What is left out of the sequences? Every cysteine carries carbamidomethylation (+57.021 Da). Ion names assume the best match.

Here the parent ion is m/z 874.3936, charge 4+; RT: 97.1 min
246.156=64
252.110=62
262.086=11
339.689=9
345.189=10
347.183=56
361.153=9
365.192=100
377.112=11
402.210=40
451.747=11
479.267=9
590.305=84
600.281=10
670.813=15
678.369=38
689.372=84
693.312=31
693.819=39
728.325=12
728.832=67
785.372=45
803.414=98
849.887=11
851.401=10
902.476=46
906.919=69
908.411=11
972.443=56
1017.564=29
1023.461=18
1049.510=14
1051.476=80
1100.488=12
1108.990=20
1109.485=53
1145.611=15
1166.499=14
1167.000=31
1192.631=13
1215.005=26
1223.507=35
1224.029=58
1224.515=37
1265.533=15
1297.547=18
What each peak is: 246.16 is y2, 252.11 is b2, 262.09 is int. M[+15.9949]N, 339.69 is y5²⁺, 345.19 is b6²⁺, 347.18 is b3-H2O, 361.15 is int. NVM[+15.9949], 365.19 is b3, 377.11 is int. M[+15.9949]ND, 402.21 is b7²⁺, 451.75 is b8²⁺, 590.31 is b5, 600.28 is y10²⁺, 678.37 is y5, 689.37 is b6, 693.31 is y12²⁺, 693.82 is y12²⁺+i, 728.83 is y13²⁺, 785.37 is y14²⁺, 803.41 is b7, 849.89 is y15²⁺, 902.48 is b8, 906.92 is y16²⁺, 972.44 is y17²⁺, 1049.51 is b9, 1051.48 is y19²⁺, 1100.49 is y20-NH3²⁺, 1108.99 is y20²⁺, 1166.50 is y21²⁺, 1167.00 is y21²⁺+i, 1215.01 is y22-NH3²⁺, 1223.51 is y22²⁺
Best match: HNLPQVNVM[+15.9949]NDDGTMNELAGEFAGMDRFEAR [99%]
Modifications: oxidation on M9; Elemental formula: C145H224N44O51S3; Calculated monoisotopic mass: 3493.5449 Da; Mass error: +0.1 ppm; Matched intensity: 81%; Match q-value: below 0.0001; Source protein: Valine--tRNA ligase (valS, Q8DSL1); Location: 290-320; Species: Streptococcus mutans

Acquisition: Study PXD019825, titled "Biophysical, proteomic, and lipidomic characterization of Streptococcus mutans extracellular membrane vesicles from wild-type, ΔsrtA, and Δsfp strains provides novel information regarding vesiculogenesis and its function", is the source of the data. Biological source: Streptococcus mutans serotype C. Experimental condition: material: cytoplasmic membrane; medium: Terleckyj defined medium; genotype: srtA deletion. Digestion: trypsin. Instrument | Q Exactive HF.